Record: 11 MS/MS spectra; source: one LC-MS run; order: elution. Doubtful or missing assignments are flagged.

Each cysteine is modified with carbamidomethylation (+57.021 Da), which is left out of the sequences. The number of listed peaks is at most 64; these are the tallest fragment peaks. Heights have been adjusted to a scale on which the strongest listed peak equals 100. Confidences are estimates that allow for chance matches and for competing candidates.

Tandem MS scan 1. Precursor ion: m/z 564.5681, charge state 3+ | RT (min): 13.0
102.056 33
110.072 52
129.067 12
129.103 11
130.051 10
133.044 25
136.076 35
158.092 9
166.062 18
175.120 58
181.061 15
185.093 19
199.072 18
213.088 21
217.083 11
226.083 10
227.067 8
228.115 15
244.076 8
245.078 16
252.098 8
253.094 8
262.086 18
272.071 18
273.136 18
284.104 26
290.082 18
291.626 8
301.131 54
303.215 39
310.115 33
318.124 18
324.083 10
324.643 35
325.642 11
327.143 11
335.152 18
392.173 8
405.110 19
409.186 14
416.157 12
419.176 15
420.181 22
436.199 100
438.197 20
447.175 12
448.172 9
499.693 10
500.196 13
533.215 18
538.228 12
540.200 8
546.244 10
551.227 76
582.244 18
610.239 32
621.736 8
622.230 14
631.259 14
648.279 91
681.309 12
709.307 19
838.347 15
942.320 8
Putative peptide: unknown

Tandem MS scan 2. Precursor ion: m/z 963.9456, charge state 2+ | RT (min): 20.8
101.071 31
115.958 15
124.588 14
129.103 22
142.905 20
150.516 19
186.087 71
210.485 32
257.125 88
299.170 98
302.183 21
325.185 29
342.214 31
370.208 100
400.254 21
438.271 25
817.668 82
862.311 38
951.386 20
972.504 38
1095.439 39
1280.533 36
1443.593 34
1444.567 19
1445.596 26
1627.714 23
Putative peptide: IGQAIYGQGSSNTDEEEK at M+1
Match confidence: probable, 90%
Lower-ranked matches: none found
Modified residues: none; Theoretical neutral mass: 1924.8650 Da; Intensity explained: 53%; Source protein: Molecular chaperone DnaK (PTTT1_LOCUS3338, A0A8J9T522)
Labelled peaks:
- 101.071: imm. Q
- 129.103: y1-H2O
- 257.125: int GQA
- 299.170: b3
- 342.214: a4
- 370.208: b4
- 951.386: y8
- 1095.439: y10
- 1280.533: y12
- 1443.593: y13
- 1627.714: y15

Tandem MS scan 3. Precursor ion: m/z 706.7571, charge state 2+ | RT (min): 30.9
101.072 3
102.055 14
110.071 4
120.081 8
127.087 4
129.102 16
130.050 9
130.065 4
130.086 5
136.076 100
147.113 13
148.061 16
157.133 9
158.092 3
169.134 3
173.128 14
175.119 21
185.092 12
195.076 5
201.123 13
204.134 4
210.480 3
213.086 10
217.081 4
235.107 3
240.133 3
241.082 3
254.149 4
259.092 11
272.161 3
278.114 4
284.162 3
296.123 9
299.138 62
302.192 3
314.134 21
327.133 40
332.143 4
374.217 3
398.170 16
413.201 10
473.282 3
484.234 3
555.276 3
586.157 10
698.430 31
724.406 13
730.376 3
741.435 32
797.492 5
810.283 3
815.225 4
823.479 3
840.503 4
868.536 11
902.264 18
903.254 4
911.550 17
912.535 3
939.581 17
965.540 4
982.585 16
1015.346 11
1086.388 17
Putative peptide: YYAISGGDGDDEE and a sodium ion in place of a proton (+21.982 Da), position not fixed by the fragments
Match confidence: probable, 90%
Lower-ranked matches: none found
Source protein: Large ribosomal subunit protein eL22 (PTTT1_LOCUS20354, A0A8J9S5Z7)
Labelled peaks:
- 102.055: imm. E
- 130.050: y1-H2O
- 136.076: imm. Y
- 148.061: y1
- 173.128: int IS-CO
- 201.123: int IS
- 235.107: int YA
- 254.149: int AIS-H2O
- 259.092: y2-H2O
- 272.161: int AIS
- 299.138: a2
- 327.133: b2
- 398.170: b3
- 586.157: y5
- 815.225: y8
- 902.264: y9
- 1015.346: y10
- 1086.388: y11

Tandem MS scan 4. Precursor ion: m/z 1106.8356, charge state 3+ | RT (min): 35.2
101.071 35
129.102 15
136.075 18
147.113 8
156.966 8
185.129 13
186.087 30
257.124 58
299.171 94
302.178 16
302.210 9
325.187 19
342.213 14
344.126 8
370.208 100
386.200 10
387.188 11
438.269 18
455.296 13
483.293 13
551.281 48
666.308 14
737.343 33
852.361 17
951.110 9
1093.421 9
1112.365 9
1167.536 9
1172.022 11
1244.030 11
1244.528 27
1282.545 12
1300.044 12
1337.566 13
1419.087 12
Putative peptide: IGQAIYGQGSSNTDEEEKKDDTVDADFQEK at M+1
Match confidence: probable, 85%
Lower-ranked matches: IGQAIYGQGSSN[Deamidated]TDEEEKKDDTVDADFQEK [outside chance, 5%]
Either deamidation, or the instrument picked a heavier isotope.
Modified residues: none; Theoretical neutral mass: 3316.4855 Da; Intensity explained: 81%; Source protein: Molecular chaperone DnaK (PTTT1_LOCUS3338, A0A8J9T522)
Labelled peaks for the first candidate:
- 101.071: imm. Q
- 129.102: y1-H2O
- 136.075: imm. Y
- 147.113: y1
- 185.129: int AI
- 186.087: int GQ
- 257.124: int GQA
- 299.171: b3
- 342.213: a4
- 370.208: b4
- 386.200: y3-H2O
- 387.188: y3-NH3
- 455.296: a5
- 483.293: b5
- 551.281: y4
- 666.308: y5
- 737.343: y6
- 852.361: y7
- 1167.536: y10
- 1172.022: y20 2+
- 1244.030: y22 2+
- 1244.528: y22 2+ M+1
- 1282.545: y11

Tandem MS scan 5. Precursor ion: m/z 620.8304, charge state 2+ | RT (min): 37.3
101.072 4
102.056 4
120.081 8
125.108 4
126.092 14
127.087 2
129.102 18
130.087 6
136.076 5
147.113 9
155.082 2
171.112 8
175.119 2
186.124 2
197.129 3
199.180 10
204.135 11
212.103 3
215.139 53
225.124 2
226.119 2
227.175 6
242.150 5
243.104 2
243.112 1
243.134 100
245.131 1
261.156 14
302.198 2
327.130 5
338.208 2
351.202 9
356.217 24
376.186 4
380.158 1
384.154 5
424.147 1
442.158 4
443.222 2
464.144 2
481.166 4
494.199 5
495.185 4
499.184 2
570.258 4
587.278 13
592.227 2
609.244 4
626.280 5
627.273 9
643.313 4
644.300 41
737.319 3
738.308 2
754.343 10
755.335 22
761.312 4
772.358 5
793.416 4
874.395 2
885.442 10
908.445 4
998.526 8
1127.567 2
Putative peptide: IELLQGPNN[Deamidated]NK
Match confidence: probable, 95%
Lower-ranked matches: none found
Modified residues: deamidation on N9; Theoretical neutral mass: 1239.6459 Da; Intensity explained: 73%
Labelled peaks:
- 101.072: imm. Q
- 102.056: imm. E
- 127.087: int GP-CO
- 129.102: y1-H2O
- 130.087: y1-NH3
- 147.113: y1
- 155.082: int GP
- 199.180: int LL-CO
- 212.103: int PN
- 215.139: a2
- 225.124: b2-H2O
- 227.175: int LL
- 242.150: int LQ
- 243.134: b2
- 261.156: y2
- 327.130: int PNN[Deamidated]
- 338.208: b3-H2O
- 356.217: b3
- 376.186: y3
- 384.154: int GPNN[Deamidated]
- 443.222: y8 2+
- 587.278: y5
- 627.273: y6-NH3
- 644.300: y6
- 755.335: y7-NH3
- 772.358: y7
- 885.442: y8
- 998.526: y9
- 1127.567: y10

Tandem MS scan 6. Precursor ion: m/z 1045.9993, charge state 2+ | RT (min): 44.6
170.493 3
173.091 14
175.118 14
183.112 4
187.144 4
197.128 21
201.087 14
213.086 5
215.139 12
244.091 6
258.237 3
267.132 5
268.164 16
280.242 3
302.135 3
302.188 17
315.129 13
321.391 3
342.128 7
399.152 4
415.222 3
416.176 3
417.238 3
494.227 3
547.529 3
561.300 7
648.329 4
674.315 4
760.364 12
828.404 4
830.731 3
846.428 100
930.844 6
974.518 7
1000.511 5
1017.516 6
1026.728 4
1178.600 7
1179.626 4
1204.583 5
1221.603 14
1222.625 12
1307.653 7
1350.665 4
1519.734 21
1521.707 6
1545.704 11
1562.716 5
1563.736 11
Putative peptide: ITAENPDEGFK[Carbamyl]PTSGSIER
Match confidence: favoured, 70%
Lower-ranked matches: none found
Labelled peaks:
- 173.091: int TA
- 175.118: y1
- 187.144: a2
- 197.128: b2-H2O
- 201.087: int AE
- 213.086: int PD
- 215.139: b2
- 244.091: int EN
- 268.164: b3-H2O
- 302.135: int TAE
- 315.129: int AEN
- 342.128: int PDE
- 399.152: int PDEG
- 415.222: b4
- 416.176: int TAEN
- 417.238: y3
- 561.300: y5
- 648.329: y6
- 846.428: y8
- 1000.511: y9-NH3
- 1017.516: y9
- 1204.583: y11-NH3
- 1221.603: y11
- 1350.665: y12
- 1545.704: y14-NH3
- 1562.716: y14

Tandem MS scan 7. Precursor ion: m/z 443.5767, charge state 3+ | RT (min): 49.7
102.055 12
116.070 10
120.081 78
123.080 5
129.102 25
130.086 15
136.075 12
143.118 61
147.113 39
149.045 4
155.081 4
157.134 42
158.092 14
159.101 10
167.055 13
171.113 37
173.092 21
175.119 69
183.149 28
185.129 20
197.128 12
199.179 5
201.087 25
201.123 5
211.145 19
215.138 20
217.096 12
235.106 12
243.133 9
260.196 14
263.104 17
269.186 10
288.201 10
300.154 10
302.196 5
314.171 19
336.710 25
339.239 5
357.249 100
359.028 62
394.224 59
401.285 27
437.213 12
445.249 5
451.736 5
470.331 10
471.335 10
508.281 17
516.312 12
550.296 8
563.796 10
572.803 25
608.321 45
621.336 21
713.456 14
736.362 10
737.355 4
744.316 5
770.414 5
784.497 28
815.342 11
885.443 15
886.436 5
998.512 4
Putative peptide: LAELDDRDLLR
Match confidence: secure, 99%
Lower-ranked matches: none found
Modified residues: none; Theoretical neutral mass: 1327.7096 Da; Intensity explained: 34%; Source protein: cGMP-dependent protein kinase (PHATRDRAFT_3120, B7FQ87); Peptide ends: one end was not made by the enzyme
Labelled peaks:
- 102.055: imm. E
- 157.134: a2
- 158.092: y1-NH3
- 175.119: y1
- 185.129: b2
- 288.201: y2
- 314.171: b3
- 336.710: y5 2+
- 394.224: y6 2+
- 401.285: y3
- 451.736: y7 2+
- 508.281: y8 2+
- 516.312: y4
- 563.796: y9-H2O 2+
- 572.803: y9 2+
- 608.321: y10 2+
- 770.414: y6-NH3
- 885.443: y7-NH3
- 998.512: y8-NH3

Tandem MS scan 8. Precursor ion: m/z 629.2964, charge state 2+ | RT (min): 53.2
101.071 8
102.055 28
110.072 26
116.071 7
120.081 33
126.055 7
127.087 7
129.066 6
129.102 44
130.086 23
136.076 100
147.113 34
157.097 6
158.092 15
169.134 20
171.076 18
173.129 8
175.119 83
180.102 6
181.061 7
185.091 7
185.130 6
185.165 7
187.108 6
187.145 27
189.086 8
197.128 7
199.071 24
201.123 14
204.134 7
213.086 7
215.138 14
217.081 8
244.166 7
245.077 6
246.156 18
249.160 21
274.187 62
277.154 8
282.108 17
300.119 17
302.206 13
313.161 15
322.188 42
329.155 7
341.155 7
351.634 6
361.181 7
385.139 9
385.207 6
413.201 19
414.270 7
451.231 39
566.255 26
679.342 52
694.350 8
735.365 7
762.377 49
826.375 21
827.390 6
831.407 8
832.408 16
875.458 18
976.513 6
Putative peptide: ESTLM[Oxidation]IDEFR at M+1
Match confidence: secure, 99%
Lower-ranked matches: none found
Modified residues: oxidation on M5; Theoretical neutral mass: 1255.5755 Da; Intensity explained: 42%; Source protein: Uncharacterized protein (PTTT1_LOCUS34342, A0A8J9TRV5)
Labelled peaks:
- 102.055: a1
- 120.081: imm. F
- 158.092: y1-NH3
- 175.119: y1
- 189.086: a2
- 199.071: b2-H2O
- 217.081: b2
- 300.119: b3-H2O
- 322.188: y2
- 413.201: b4-H2O
- 451.231: y3
- 566.255: y4
- 679.342: y5
- 762.377: y6-CH4SO
- 826.375: y6
- 875.458: y7-CH4SO
- 976.513: y8-CH4SO

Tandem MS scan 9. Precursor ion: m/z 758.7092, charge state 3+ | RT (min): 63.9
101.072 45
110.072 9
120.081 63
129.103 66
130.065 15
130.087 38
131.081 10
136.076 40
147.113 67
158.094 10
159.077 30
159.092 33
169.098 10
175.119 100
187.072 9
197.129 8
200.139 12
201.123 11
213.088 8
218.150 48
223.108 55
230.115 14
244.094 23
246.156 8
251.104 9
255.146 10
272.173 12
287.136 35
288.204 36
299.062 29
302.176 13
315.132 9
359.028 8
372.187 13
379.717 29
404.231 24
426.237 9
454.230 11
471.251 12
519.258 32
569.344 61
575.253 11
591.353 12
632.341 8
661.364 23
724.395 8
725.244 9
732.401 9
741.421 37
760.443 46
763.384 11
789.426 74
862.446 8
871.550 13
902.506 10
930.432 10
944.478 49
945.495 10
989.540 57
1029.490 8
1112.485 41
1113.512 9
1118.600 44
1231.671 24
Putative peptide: APTSAM[Oxidation]IGGAGVNNAGEPPFEIR at M+2
Match confidence: probable, 85%
Lower-ranked matches: none found
Modified residues: oxidation on M6; Theoretical neutral mass: 2271.0954 Da; Intensity explained: 22%; Source protein: Uncharacterized protein (PTTT1_LOCUS42675, A0A8J9X6Z0)
Labelled peaks:
- 120.081: imm. F
- 158.094: y1-NH3
- 169.098: b2
- 175.119: y1
- 288.204: y2
- 379.717: y6 2+
- 575.253: b6
- 661.364: y5
- 930.432: b11
- 944.478: y8
- 1029.490: b12

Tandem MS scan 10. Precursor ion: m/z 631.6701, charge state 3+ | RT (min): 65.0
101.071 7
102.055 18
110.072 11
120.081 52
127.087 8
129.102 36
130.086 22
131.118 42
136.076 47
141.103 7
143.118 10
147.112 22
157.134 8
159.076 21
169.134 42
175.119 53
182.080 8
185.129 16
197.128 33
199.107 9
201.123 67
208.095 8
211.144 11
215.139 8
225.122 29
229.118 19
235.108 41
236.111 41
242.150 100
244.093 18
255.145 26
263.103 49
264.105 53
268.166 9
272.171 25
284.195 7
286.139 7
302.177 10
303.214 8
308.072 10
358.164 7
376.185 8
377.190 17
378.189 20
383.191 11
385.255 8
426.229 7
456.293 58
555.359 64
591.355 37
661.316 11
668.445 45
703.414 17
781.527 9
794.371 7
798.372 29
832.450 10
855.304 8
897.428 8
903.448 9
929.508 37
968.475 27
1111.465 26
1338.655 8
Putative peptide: LGSHTGGQEDELLVALPR at M+1
Match confidence: probable, 90%
Lower-ranked matches: none found
Modified residues: none; Theoretical neutral mass: 1890.9799 Da; Intensity explained: 26%; Source protein: EF-hand domain-containing protein (PHATRDRAFT_47436, B7G3D3)
Labelled peaks:
- 101.071: imm. Q
- 102.055: imm. E
- 110.072: imm. H
- 143.118: a2
- 175.119: y1
- 255.145: y2-NH3
- 272.171: y2
- 284.195: int LVA
- 377.190: b4-H2O
- 385.255: y3
- 456.293: y4
- 555.359: y5
- 668.445: y6
- 781.527: y7
- 1111.465: b11

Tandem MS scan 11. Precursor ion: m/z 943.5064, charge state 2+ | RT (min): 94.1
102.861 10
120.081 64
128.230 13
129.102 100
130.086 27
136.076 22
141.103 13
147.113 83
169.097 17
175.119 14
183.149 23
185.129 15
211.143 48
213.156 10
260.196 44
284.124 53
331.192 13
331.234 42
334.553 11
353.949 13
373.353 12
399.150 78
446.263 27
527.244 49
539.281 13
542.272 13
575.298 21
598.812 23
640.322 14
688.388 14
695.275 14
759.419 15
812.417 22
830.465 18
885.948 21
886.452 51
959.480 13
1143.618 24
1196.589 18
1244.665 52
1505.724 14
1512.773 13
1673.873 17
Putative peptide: IPADDKTALEAAIEDAIK at M+2
Match confidence: secure, 99%
Lower-ranked matches: none found
Modified residues: none; Theoretical neutral mass: 1882.9888 Da; Intensity explained: 76%; Source protein: Protein heat shock protein Hsp70 (HSP70A, B7FQ84)
Labelled peaks:
- 129.102: y1-H2O
- 130.086: y1-NH3
- 141.103: int PA-CO
- 147.113: y1
- 169.097: int PA
- 183.149: a2
- 185.129: int AL
- 211.143: b2
- 260.196: y2
- 284.124: int PAD
- 331.234: y3
- 399.150: int PADD
- 446.263: y4
- 527.244: int PADDK
- 575.298: y5
- 598.812: b12 2+
- 640.322: b6
- 688.388: y6
- 759.419: y7
- 812.417: b8
- 830.465: y8
- 885.948: y17 2+
- 886.452: y17 2+ M+1
- 1143.618: y11
- 1244.665: y12
- 1673.873: y16

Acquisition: Source organism: Phaeodactylum tricornutum. Protease: trypsin. Spectra were recorded on Q Exactive HF using HCD fragmentation.